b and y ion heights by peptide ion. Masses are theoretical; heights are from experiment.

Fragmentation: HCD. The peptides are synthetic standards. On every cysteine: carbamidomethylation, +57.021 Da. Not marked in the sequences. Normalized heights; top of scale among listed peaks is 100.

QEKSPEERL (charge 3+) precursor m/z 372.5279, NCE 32
730.373 (int. 25) y6, 643.341 (int. 52) y5, 546.288 (int. 66) y4, 492.741 (int. 1) b8++, 473.235 (int. 2) b4, 429.738 (int. 2) y7++, 417.246 (int. 100) y3, 386.203 (int. 2) b3
322.174 (int. 25) y5++, 288.203 (int. 23) y2, 258.108 (int. 3) b2, 132.102 (int. 17) y1

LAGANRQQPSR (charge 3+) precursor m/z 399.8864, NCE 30
615.321 (int. 3) y5, 542.784 (int. 85) y10++, 507.265 (int. 100) y9++, 478.755 (int. 3) y8++, 443.236 (int. 3) y7++, 359.204 (int. 6) y3, 185.128 (int. 6) b2, 175.119 (int. 5) y1

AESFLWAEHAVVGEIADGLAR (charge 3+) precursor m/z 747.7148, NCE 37
1507.786 (int. 9) y15, 1436.749 (int. 7) y14, 1307.707 (int. 14) y13, 1241.595 (int. 6) b11, 1170.648 (int. 33) y12, 1142.526 (int. 12) b10, 1099.611 (int. 33) y11, 1000.542 (int. 60) y10
901.474 (int. 82) y9, 847.436 (int. 10) y16++, 844.452 (int. 8) y8, 715.410 (int. 24) y7, 654.357 (int. 12) y13++, 602.326 (int. 52) y6, 531.289 (int. 23) y5, 435.187 (int. 4) b4
416.262 (int. 100) y4, 288.119 (int. 18) b3, 201.087 (int. 64) b2, 175.119 (int. 23) y1

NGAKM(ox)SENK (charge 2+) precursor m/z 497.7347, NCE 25
880.419 (int. 8) y8, 848.357 (int. 31) b8, 823.398 (int. 11) y7, 752.361 (int. 52) y6, 734.314 (int. 65) b7, 624.266 (int. 51) y5, 605.271 (int. 4) b6, 518.239 (int. 9) b5
477.230 (int. 21) y4, 440.713 (int. 97) y8++, 424.682 (int. 2) b8++, 412.203 (int. 27) y7++, 390.198 (int. 4) y3, 376.684 (int. 10) y6++, 371.204 (int. 4) b4, 261.156 (int. 100) y2
243.109 (int. 36) b3, 172.072 (int. 27) b2, 147.113 (int. 48) y1

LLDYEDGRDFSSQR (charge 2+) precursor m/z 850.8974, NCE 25
1526.676 (int. 5) b13, 1398.617 (int. 3) b12, 1311.585 (int. 2) b11, 1077.485 (int. 22) b9, 952.460 (int. 12) y8, 749.335 (int. 7) b6, 739.337 (int. 5) y6, 737.813 (int. 12) y12++
680.300 (int. 100) y11++, 624.310 (int. 34) y5, 598.768 (int. 2) y10++, 534.247 (int. 14) y9++, 477.242 (int. 28) y4, 476.733 (int. 66) y8++, 390.210 (int. 2) y3, 342.202 (int. 4) b3
227.175 (int. 3) b2, 175.119 (int. 12) y1

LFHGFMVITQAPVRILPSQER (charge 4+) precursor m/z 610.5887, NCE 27
945.502 (int. 12) b8, 832.417 (int. 45) b7, 804.465 (int. 32) y14++, 747.923 (int. 100) y13++, 733.349 (int. 20) b6, 729.389 (int. 5) y6, 721.387 (int. 3) b13++, 697.399 (int. 57) y12++
633.370 (int. 51) y11++, 616.305 (int. 28) y5, 597.851 (int. 58) y10++, 533.294 (int. 3) b14+++, 523.778 (int. 7) b9++, 498.951 (int. 2) y13+++, 473.254 (int. 5) b8++, 416.712 (int. 5) b7++
398.219 (int. 5) b3, 308.656 (int. 6) y5++, 261.160 (int. 5) b2, 175.119 (int. 4) y1

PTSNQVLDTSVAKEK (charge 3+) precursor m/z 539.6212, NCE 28
1089.615 (int. 5) y10, 990.547 (int. 45) y9, 877.463 (int. 83) y8, 855.421 (int. 22) b8, 762.436 (int. 40) y7, 760.402 (int. 59) y14++, 740.394 (int. 11) b7, 735.875 (int. 7) b14++
709.878 (int. 60) y13++, 666.362 (int. 12) y12++, 661.388 (int. 44) y6, 627.310 (int. 76) b6, 574.356 (int. 28) y5, 545.311 (int. 4) y10++, 528.241 (int. 100) b5, 495.777 (int. 29) y9++
475.287 (int. 39) y4, 439.235 (int. 24) y8++, 404.250 (int. 11) y3, 400.183 (int. 9) b4, 381.721 (int. 37) y7++, 331.198 (int. 13) y6++, 287.682 (int. 6) y5++, 286.140 (int. 3) b3
276.155 (int. 7) y2, 199.108 (int. 19) b2, 147.113 (int. 20) y1

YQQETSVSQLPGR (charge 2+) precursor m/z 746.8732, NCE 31
1201.617 (int. 70) y11, 1073.559 (int. 44) y10, 944.516 (int. 60) y9, 843.468 (int. 45) y8, 836.378 (int. 4) b7, 756.436 (int. 21) y7, 657.368 (int. 67) y6, 601.312 (int. 4) y11++
570.336 (int. 12) y5, 549.230 (int. 9) b4, 442.277 (int. 23) y4, 420.188 (int. 19) b3, 329.193 (int. 100) y3, 329.188 (int. 100) y6++, 292.129 (int. 66) b2, 232.140 (int. 5) y2
175.119 (int. 12) y1